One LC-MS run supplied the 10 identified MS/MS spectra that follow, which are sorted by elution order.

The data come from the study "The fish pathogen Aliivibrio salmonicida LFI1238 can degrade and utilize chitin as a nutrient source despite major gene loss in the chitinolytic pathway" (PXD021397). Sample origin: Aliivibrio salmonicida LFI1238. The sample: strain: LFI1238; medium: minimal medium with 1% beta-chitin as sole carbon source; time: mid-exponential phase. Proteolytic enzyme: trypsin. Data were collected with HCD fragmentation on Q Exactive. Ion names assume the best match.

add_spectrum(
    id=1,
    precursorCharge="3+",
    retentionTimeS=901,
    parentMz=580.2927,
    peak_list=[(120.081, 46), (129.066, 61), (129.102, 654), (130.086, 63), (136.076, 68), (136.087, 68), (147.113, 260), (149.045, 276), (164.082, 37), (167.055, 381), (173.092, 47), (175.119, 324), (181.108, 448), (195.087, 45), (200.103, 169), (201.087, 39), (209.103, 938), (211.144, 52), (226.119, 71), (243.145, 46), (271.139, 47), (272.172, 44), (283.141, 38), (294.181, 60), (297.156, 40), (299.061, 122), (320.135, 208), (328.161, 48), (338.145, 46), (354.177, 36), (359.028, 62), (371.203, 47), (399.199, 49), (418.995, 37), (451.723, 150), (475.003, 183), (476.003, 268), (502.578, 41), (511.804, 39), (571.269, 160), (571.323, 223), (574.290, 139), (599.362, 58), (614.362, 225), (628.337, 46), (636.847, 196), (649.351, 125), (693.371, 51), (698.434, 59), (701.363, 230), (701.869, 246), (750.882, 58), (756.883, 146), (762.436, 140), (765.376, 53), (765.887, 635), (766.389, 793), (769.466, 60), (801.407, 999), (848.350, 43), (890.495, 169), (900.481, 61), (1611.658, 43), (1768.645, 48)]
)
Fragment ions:
175.119,y1
614.362,y5
571.323,y11(2+)
636.847,y12(2+)
701.363,y13(2+)
765.887,y14(2+)
801.407,y15(2+)
209.103,b2
338.145,b3
628.337,y12-17(2+)
756.883,y14-18(2+)
320.135,b3-18
181.108,a2
574.290,prec-18(3+)
173.092,int. AE-28
201.087,int. AE
211.144,int. PI
701.869,y13(2+) iso1
766.389,y14(2+) iso1
Assignment: HAEEMGGLSGRPIQTR (90%)
Modified residues: none
Probably co-isolated: AGAAGAISGSATVK/2 at m/z 580.82, with b2 129.066, y1 147.113, b3 200.103, b4 271.139, b5 328.161, b6 399.199, y7 649.351, y8 762.436, y10 890.495

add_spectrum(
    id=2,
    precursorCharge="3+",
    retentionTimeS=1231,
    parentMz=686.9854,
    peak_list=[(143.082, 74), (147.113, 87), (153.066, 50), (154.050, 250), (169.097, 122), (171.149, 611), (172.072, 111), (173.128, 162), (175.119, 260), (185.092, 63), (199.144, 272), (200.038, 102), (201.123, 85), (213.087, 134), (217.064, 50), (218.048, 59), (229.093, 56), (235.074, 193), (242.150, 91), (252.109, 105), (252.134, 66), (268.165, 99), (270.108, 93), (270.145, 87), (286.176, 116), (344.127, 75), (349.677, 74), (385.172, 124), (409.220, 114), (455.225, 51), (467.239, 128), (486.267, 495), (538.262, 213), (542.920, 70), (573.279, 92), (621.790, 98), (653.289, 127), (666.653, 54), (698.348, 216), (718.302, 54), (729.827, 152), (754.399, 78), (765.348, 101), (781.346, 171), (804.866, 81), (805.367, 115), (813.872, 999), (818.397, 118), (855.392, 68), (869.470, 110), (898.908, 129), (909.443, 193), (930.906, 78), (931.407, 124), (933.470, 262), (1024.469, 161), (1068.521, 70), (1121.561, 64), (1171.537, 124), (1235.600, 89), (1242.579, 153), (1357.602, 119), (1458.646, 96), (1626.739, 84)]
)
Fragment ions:
175.119,y1
409.220,y3
538.262,y4
653.289,y5
781.346,y6
909.443,y7
455.225,y7(2+)
1024.469,y8
1171.537,y9
1242.579,y10
621.790,y10(2+)
1357.602,y11
1458.646,y12
729.827,y12(2+)
765.348,y13(2+)
1626.739,y14
813.872,y14(2+)
930.906,y16(2+)
199.144,b2
286.176,b3
804.866,y14-18(2+)
805.367,y14-17(2+)
898.908,y16-64(2+)
268.165,b3-18
171.149,a2
169.097,int. PA
217.064,int. SM[Oxidation]-18
235.074,int. SM[Oxidation]
252.134,int. PAT-18
270.145,int. PAT
385.172,int. PATD
931.407,y16(2+) iso1
Assignment: VVSM[Oxidation]PATDAFDKQDEAYR (99%)
Modified residues: oxidation on M4

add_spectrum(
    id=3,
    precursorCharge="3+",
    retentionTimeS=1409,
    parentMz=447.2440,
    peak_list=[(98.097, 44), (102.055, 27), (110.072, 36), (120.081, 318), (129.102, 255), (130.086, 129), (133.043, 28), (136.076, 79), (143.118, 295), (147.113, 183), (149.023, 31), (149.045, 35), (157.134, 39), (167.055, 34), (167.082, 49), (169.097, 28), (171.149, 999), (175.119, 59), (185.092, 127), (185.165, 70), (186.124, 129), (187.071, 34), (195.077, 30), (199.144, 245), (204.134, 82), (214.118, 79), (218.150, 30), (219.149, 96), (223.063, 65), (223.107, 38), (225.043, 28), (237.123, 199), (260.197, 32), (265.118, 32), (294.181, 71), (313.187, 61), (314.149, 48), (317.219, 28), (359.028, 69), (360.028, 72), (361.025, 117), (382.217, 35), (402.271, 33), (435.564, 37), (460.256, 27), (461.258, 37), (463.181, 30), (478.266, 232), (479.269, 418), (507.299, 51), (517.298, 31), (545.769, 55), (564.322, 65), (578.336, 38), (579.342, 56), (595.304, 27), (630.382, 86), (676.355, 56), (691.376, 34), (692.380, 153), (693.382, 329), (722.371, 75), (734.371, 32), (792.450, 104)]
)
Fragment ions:
147.113,y1
204.134,y2
317.219,y3
507.299,y9(2+)
564.322,y10(2+)
129.102,y1-18
130.086,y1-17
186.124,y2-18
195.077,b2-18
185.092,a2
133.043,C(cam) immonium
Assignment: DPNGIRPLC[Carbamidomethyl]LGK (90%)
Modified residues: carbamidomethylation on C9

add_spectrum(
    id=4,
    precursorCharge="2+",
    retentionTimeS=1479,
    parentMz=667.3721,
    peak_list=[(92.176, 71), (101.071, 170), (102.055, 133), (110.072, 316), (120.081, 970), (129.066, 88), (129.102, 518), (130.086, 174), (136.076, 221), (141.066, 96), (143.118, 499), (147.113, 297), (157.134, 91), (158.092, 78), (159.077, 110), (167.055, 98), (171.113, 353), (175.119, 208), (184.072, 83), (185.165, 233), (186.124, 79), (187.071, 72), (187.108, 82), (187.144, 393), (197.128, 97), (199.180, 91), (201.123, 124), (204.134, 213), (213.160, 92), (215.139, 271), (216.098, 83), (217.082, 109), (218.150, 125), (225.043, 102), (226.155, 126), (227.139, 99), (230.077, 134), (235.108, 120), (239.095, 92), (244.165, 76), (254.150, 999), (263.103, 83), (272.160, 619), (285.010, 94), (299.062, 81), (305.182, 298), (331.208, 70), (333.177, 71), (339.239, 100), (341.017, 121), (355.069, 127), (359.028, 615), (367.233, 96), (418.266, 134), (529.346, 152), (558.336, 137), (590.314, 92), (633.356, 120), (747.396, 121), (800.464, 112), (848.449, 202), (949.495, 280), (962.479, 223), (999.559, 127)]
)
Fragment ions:
147.113,y1
204.134,y2
305.182,y3
418.266,y4
633.356,y6
747.396,y7
848.449,y8
949.495,y9
171.113,b2
272.160,b3
129.102,y1-18
130.086,y1-17
186.124,y2-18
187.108,y2-17
254.150,b3-18
367.233,b4-18
143.118,a2
244.165,a3
101.071,Q immonium
Assignment: GLTLTTNSQLTGK (99%)
Modified residues: none

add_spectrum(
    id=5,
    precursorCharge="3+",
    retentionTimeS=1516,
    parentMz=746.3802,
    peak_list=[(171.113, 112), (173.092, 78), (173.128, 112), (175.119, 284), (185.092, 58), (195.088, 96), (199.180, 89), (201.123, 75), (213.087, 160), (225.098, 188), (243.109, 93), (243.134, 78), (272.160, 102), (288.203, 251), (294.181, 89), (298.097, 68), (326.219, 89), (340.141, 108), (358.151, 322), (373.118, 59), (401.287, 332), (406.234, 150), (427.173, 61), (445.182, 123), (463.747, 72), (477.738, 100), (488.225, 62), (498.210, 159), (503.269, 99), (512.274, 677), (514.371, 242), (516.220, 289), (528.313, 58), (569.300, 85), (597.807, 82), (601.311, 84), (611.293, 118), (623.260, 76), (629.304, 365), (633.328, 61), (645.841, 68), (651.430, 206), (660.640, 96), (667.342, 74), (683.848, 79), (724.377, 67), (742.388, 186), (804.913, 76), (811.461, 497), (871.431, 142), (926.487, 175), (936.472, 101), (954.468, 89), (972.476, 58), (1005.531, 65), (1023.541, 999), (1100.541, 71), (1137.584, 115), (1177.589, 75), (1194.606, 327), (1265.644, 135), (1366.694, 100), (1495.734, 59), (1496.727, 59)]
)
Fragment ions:
175.119,y1
288.203,y2
401.287,y3
514.371,y4
651.430,y5
326.219,y5(2+)
811.461,y6
406.234,y6(2+)
926.487,y7
463.747,y7(2+)
1023.541,y8
512.274,y8(2+)
1137.584,y9
569.300,y9(2+)
1194.606,y10
597.807,y10(2+)
1265.644,y11
633.328,y11(2+)
1366.694,y12
683.848,y12(2+)
1495.734,y13
804.913,y14(2+)
358.151,b3
445.182,b4
516.220,b5
629.304,b6
742.388,b7
871.431,b8
972.476,b9
1100.541,b11
1005.531,y8-18
503.269,y8-18(2+)
1177.589,y10-17
340.141,b3-18
427.173,b4-18
498.210,b5-18
611.293,b6-18
724.377,b7-18
954.468,b9-18
477.738,b9-18(2+)
488.225,a5
601.311,a6
173.092,int. TA
185.092,int. PD-28
195.088,int. GH
213.087,int. PD
225.098,int. HS
243.109,int. AGN
243.134,int. IE
272.160,int. SAI
298.097,int. C[Carbamidomethyl]H
373.118,int. PDC[Carbamidomethyl]
623.260,int. PDC[Carbamidomethyl]HI
1496.727,y13 iso1
Assignment: YGHSAIIETAGNPDC[Carbamidomethyl]HIILR (99%)
Modified residues: carbamidomethylation on C15

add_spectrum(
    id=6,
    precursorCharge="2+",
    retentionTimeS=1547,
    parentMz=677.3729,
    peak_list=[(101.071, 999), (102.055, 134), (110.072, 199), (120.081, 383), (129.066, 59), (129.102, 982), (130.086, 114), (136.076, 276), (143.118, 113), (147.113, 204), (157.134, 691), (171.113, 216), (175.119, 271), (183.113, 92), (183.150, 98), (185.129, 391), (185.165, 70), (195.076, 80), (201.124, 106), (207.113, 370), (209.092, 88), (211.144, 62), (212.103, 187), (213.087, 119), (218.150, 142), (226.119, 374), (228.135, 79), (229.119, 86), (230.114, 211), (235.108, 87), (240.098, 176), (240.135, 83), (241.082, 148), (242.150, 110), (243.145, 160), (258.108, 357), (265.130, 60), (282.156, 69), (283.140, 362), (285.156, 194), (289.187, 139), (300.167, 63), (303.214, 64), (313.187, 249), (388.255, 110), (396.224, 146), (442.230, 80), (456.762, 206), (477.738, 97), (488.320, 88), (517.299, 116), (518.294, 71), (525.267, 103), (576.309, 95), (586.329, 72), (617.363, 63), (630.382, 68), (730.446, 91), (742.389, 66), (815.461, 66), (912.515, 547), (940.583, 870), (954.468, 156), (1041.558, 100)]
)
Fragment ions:
147.113,y1
218.150,y2
289.187,y3
388.255,y4
517.299,y5
630.382,y6
815.461,y8
912.515,y9
456.762,y9(2+)
1041.558,y10
185.129,b2
313.187,b3
442.230,b4
129.102,y1-18
130.086,y1-17
201.124,y2-17
576.309,y11-18(2+)
157.134,a2
242.150,int. VAA
283.140,int. PNA
396.224,int. PNAL
525.267,int. PNALE
101.071,Q immonium
102.055,E immonium
Assignment: ALQEPNALEVAAK (99%)
Modified residues: none
Probably co-isolated: IGNKPILETVIR/2 at m/z 676.92, with b2 171.113, y1 175.119, b3 285.156, y4 488.320, y5 617.363, y6 730.446, y8 940.583

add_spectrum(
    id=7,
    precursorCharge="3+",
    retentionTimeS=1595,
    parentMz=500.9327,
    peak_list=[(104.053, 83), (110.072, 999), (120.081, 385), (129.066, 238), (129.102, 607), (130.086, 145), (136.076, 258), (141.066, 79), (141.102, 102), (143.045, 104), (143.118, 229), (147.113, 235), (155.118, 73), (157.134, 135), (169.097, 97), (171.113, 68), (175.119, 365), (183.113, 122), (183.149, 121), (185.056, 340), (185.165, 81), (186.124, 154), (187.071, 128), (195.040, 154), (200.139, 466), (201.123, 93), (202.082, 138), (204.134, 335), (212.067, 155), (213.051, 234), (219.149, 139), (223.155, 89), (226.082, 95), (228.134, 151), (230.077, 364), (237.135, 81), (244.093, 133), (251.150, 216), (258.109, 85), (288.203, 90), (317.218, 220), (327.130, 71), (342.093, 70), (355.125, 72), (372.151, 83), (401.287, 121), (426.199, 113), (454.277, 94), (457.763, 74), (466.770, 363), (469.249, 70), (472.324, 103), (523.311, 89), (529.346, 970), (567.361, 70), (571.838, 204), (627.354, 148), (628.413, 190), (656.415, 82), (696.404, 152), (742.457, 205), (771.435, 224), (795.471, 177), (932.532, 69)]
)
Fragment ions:
147.113,y1
204.134,y2
317.218,y3
454.277,y4
567.361,y5
696.404,y6
795.471,y7
932.532,y8
466.770,y8(2+)
523.311,y9(2+)
571.838,y10(2+)
230.077,b2
129.102,y1-18
130.086,y1-17
186.124,y2-18
457.763,y8-18(2+)
627.354,y11-18(2+)
212.067,b2-18
213.051,b2-17
342.093,b3-17
202.082,a2
110.072,H immonium
Assignment: DNEPLHVELHLGK (99%)
Modified residues: none

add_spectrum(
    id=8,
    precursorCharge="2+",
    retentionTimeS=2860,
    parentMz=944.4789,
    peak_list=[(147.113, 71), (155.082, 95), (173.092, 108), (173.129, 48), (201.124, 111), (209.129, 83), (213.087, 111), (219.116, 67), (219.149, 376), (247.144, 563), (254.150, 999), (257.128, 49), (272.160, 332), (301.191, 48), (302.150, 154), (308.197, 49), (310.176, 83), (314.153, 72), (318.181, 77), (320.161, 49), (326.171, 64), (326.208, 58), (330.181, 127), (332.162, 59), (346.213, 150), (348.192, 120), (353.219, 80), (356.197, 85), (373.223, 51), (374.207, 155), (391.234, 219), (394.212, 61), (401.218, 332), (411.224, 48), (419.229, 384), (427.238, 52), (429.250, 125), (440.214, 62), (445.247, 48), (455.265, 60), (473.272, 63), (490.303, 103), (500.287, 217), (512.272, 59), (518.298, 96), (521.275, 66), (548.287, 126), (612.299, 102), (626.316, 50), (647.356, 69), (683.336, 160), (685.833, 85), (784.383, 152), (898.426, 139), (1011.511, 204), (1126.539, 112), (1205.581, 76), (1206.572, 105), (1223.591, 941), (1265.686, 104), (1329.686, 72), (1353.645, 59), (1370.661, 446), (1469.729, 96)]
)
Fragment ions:
147.113,y1
310.176,y2
411.224,y3
512.272,y4
626.316,y5
683.336,y6
784.383,y7
898.426,y8
1011.511,y9
1126.539,y10
1223.591,y11
612.299,y11(2+)
1370.661,y12
685.833,y12(2+)
1469.729,y13
173.092,b2
272.160,b3
419.229,b4
518.298,b5
1205.581,y11-18
1206.572,y11-17
1353.645,y12-17
155.082,b2-18
254.150,b3-18
401.218,b4-18
500.287,b5-18
647.356,b6-18
391.234,a4
490.303,a5
173.129,int. TV-28
201.124,int. TV
213.087,int. PD
219.149,int. VF-28
247.144,int. VF
326.171,int. PDL
330.181,int. TVF-18
346.213,int. VFV
348.192,int. TVF
394.212,int. FVF
440.214,int. PDLN
Assignment: ATVFVFPDLNTGNTTYK (99%)
Modified residues: none

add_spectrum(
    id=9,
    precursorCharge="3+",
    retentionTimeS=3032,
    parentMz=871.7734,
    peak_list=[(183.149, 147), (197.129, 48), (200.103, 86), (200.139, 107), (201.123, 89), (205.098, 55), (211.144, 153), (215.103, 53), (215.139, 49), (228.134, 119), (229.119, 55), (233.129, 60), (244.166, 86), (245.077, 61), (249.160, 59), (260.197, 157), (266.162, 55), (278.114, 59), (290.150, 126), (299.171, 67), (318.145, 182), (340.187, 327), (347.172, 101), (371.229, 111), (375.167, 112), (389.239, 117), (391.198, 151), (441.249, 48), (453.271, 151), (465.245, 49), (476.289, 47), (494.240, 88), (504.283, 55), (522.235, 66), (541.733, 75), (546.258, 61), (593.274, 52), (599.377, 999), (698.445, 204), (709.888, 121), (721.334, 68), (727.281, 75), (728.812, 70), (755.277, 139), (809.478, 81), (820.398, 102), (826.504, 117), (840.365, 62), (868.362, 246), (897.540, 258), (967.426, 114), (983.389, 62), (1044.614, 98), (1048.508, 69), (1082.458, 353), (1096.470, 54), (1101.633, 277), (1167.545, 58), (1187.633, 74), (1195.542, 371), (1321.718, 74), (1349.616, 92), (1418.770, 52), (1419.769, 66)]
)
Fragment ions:
260.197,y2
389.239,y3
599.377,y5
698.445,y6
826.504,y7
897.540,y8
1044.614,y9
1101.633,y10
1321.718,y12
1418.770,y13
709.888,y13(2+)
215.103,b2
755.277,b6
868.362,b7
967.426,b8
1082.458,b9
541.733,b9(2+)
1195.542,b10
1349.616,b12
371.229,y3-18
809.478,y7-17
727.281,a6
840.365,a7
1167.545,a10
183.149,int. LP-28
197.129,int. VP
200.103,int. AQ
200.139,int. QV-28
201.123,int. DL-28
205.098,int. GF
211.144,int. LP
228.134,int. QV
229.119,int. DL
245.077,int. DE
278.114,int. GYG
299.171,int. AQV
318.145,int. PGY
340.187,int. PIE
347.172,int. FAQ
375.167,int. PGYG
453.271,int. PIEL
465.245,int. HIVD
522.235,int. PGYGF
593.274,int. PGYGFA
1419.769,y13 iso1
Assignment: VDENC[Carbamidomethyl]HIVDLPGYGFAQVPIELK (99%)
Modified residues: carbamidomethylation on C5

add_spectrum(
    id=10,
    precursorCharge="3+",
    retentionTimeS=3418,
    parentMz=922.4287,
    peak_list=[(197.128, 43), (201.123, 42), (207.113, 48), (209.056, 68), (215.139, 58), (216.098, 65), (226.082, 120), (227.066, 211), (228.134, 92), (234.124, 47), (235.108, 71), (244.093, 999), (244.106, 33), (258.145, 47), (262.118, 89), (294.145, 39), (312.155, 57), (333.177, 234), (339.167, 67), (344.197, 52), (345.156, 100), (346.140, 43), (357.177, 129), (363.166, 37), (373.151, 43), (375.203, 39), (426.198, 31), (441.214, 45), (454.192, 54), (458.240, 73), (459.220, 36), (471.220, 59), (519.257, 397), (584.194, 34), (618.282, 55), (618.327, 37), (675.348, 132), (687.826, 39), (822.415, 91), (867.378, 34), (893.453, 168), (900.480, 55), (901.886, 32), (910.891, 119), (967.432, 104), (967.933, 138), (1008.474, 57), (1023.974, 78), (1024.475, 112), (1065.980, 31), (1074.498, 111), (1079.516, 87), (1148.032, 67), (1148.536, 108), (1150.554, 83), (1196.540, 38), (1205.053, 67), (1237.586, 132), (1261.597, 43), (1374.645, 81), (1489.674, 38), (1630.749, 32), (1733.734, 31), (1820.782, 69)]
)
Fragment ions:
333.177,y3
519.257,y4
618.327,y5
675.348,y6
822.415,y7
893.453,y8
1008.474,y9
1079.516,y10
1150.554,y11
1237.586,y12
1374.645,y13
687.826,y13(2+)
1489.674,y14
1733.734,y16
867.378,y16(2+)
1820.782,y17
910.891,y17(2+)
967.432,y18(2+)
1023.974,y19(2+)
1148.032,y21(2+)
1205.053,y22(2+)
1261.597,y23(2+)
244.093,b2
357.177,b3
471.220,b4
258.145,y2-18
901.886,y17-18(2+)
1196.540,y22-17(2+)
226.082,b2-18
227.066,b2-17
339.167,b3-18
454.192,b4-17
216.098,a2
197.128,int. TL-18
201.123,int. LS
215.139,int. TL
228.134,int. LN
234.124,int. NF-28
244.106,int. WG
262.118,int. NF
345.156,int. NFT-18
363.166,int. NFT
373.151,int. WGE
375.203,int. LNF
967.933,y18(2+) iso1
1024.475,y19(2+) iso1
1148.536,y21(2+) iso1
Assignment: DQLNFTLLSDEDHSAADAFGVWGEK (99%)
Modified residues: none